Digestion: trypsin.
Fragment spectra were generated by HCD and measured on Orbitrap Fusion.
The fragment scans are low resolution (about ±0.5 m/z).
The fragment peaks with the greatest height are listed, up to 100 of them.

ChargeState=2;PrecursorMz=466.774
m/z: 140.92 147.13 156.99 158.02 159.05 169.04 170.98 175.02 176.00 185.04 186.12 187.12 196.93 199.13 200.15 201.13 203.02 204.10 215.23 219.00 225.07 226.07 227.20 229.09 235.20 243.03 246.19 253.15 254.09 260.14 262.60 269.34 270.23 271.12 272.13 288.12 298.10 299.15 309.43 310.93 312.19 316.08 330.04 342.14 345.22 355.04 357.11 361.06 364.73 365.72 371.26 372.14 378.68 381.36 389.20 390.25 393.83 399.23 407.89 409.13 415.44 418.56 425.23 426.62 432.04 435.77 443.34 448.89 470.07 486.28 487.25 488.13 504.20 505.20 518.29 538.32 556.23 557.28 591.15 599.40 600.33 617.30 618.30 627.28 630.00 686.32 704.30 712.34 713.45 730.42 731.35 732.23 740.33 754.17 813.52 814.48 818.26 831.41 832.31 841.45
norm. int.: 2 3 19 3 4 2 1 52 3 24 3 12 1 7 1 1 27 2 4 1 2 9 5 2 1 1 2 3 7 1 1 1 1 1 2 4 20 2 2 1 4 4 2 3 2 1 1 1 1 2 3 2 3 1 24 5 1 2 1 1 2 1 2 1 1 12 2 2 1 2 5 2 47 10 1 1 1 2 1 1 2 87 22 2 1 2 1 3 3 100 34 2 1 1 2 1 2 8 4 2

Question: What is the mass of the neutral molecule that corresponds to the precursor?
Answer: Result 931.533 Da; calc: (m/z − 1.00728) × 2.

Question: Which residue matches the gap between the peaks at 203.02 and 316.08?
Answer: A difference of 113.06 is observed; it matches leucine or isoleucine (L/I), residue mass 113.08.

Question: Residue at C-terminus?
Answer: R, arginine.

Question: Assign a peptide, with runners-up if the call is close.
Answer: TTLLDTIR [99%]

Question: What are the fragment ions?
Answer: 156.99 y1-H2O, 175.02 y1 or a2, 185.04 b2-H2O, 203.02 b2, 298.10 b3-H2O, 316.08 b3, 365.72 y6 2+, 371.26 y3-H2O, 389.20 y3, 390.25 y3 isotope, 487.25 y4-NH3, 488.13 y4-NH3 isotope, 504.20 y4, 505.20 y4 isotope, 617.30 y5, 618.30 y5 isotope, 712.34 y6-H2O, 713.45 y6-NH3, 730.42 y6, 731.35 y6 isotope, 831.41 y7, 832.31 y7 isotope

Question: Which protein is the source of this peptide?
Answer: Translation initiation factor IF-2 (infB, D6GRX2), residues 276 to 283.

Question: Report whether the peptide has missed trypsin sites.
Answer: It has none.

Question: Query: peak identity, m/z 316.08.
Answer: m/z 316.08 is b3: the first 3 residues (TTL), charge 1+.

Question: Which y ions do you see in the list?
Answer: y3, y4, y5, y6 and y7.